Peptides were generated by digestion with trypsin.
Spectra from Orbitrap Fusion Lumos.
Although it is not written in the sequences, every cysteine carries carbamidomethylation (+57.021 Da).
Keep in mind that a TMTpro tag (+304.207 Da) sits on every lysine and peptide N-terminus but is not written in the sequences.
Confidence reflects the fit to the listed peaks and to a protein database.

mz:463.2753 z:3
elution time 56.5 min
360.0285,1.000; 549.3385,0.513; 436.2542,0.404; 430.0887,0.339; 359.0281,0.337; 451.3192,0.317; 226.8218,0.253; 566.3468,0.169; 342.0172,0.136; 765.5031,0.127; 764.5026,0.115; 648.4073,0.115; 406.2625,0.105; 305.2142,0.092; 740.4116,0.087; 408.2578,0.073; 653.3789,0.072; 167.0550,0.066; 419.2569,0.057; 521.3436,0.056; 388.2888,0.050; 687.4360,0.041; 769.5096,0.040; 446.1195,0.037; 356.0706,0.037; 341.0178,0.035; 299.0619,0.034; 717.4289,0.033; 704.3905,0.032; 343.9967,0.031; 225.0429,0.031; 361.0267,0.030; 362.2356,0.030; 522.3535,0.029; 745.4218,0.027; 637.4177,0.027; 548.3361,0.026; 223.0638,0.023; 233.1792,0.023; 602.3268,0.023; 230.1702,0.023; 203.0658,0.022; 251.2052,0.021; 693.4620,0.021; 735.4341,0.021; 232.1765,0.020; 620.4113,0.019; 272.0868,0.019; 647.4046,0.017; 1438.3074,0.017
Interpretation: MLVSSDK
Match probability: 99%
Monoisotopic mass: 1386.8038 Da
Share of listed intensity explained: 38%
Residues the ladder does not order: none
Explained peaks: 451.3192 y1 +K, 566.3468 y2 +D, 653.3789 y3 +S, 740.4116 y4 +S, 436.2542 b1 +M, 549.3385 b2 +L, 648.4073 b3 +V, 735.4341 b4 +S, 548.3361 y2-H2O, 717.4289 b4-H2O, 408.2578 a1, 521.3436 a2, 620.4113 a3, 305.2142 tag ion